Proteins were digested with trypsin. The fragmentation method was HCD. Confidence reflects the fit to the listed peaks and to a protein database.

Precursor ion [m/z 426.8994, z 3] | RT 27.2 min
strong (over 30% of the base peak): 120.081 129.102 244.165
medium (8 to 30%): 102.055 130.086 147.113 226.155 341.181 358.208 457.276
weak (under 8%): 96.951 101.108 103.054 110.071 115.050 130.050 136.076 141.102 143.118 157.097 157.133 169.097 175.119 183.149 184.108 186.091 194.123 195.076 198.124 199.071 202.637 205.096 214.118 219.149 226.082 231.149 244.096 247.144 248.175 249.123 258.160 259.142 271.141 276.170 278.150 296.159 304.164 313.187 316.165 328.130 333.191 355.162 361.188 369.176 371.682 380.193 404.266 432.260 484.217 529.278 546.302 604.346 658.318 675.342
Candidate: KFGVNEFVNPK
Confidence: high, 99%
Molecular formula: C60H91N15O16; Calculated monoisotopic mass: 1277.6768 Da; Precursor mass error: -0.4 ppm; Matched intensity: 80%; Cleavages seen: 9 of 10; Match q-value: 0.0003; Measured neutral mass: 1277.676 Da
Fragment matches: 101.108: a1, 102.055: imm. E, 120.081: imm. F, 129.102: y1-18, 130.086: y1-17, 147.113: y1, 157.097: int. GV, 205.096: int. FG, 214.118: int. VN, 219.149: int. FV-28, 226.155: y2-18, 244.165: y2, 247.144: int. FV, 248.175: a2, 258.160: b2-18, 259.142: b2-17, 271.141: int. GVN, 276.170: b2, 304.164: int. FGV, 316.165: b3-17, 333.191: b3, 341.181: y3-17, 358.208: y3, 361.188: int. FVN, 404.266: a4, 432.260: b4, 457.276: y4, 529.278: b5-17, 546.302: b5, 604.346: y5, 658.318: b6-17, 675.342: b6